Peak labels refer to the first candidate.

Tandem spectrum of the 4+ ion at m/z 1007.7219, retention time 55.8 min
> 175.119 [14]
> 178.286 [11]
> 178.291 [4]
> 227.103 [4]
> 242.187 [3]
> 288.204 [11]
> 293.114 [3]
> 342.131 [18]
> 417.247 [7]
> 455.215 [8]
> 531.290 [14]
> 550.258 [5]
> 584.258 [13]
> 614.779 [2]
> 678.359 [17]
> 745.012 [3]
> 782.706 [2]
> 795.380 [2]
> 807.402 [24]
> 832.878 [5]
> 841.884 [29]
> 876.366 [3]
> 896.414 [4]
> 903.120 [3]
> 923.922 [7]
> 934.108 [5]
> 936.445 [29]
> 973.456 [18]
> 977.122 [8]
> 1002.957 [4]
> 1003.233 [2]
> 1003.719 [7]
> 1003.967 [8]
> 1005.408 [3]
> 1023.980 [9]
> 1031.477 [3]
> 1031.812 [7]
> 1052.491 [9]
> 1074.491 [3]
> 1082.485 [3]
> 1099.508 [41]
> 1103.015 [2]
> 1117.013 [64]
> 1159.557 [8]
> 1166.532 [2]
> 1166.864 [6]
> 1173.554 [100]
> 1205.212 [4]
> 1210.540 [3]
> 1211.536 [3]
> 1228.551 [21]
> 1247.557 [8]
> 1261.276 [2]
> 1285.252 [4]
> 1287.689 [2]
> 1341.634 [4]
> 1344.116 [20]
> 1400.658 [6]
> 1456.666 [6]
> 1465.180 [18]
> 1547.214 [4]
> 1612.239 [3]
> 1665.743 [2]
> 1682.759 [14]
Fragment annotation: 175.12 -> y(1) +R, 288.20 -> y(2) +I, 417.25 -> y(3) +E, 531.29 -> y(4) +N, 678.36 -> y(5) +F, 807.40 -> y(6) +E, 936.45 -> y(7) +E, 1099.51 -> y(8) +Y, 550.26 -> y(8) 2+, 1228.55 -> y(9) +E, 614.78 -> y(9) 2+, 1341.63 -> y(10) +L, 1456.67 -> y(11) +D, 1682.76 -> y(13) +PE, 841.88 -> y(13) 2+, 923.92 -> b(15) 2+, 973.46 -> b(16) 2+ +V, 1023.98 -> b(17) 2+ +T, 1052.49 -> b(18) 2+ +G, 1117.01 -> b(19) 2+ +E, 745.01 -> b(19) 3+, 1173.55 -> b(20) 2+ +L, 782.71 -> b(20) 3+, 1344.12 -> b(23) 2+ +PED, 896.41 -> b(23) 3+, 1400.66 -> b(24) 2+ +L, 934.11 -> b(24) 3+, 1465.18 -> b(25) 2+ +E, 977.12 -> b(25) 3+, 1031.48 -> b(26) 3+ +Y, 1074.49 -> b(27) 3+ +E, 1166.53 -> b(29) 3+ +EF, 1247.56 -> b(31) 3+ +NE, 1285.25 -> b(32) 3+ +I, 1082.49 -> y(8)-NH3, 1210.54 -> y(9)-H2O, 1211.54 -> y(9)-NH3, 1665.74 -> y(13)-NH3, 832.88 -> y(13)-H2O 2+, 227.10 -> int PE, 293.11 -> int EY, 342.13 -> int PED, 455.22 -> int LPED, 584.26 -> int PEDLE, 1031.81 -> b(26) 3+ iso1, 1166.86 -> b(29) 3+ iso1
Peptide: LLDMRDEEMALRDEEVTGELPEDLEYEEFNEIR
P(correct): 0.99
Runners-up: none
PTMs: none
Monoisotopic mass: 4026.8351 Da
Intensity explained: 89%
Backbone bonds with an ion: 17 of 32
Protein match: Chromosome partition protein MukF (mukF, P60293)
Location: 323-355
Observed mass: 4026.858 Da
Order not shown by the fragments: L1-E15, P21-E22

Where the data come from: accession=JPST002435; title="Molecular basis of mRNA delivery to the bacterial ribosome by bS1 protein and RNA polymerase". The specimen is from Escherichia coli. Experimental condition: fraction: peptide SEC fraction 6. Protease used: trypsin. Mass spectrometer Orbitrap Fusion Lumos, fragmentation HCD.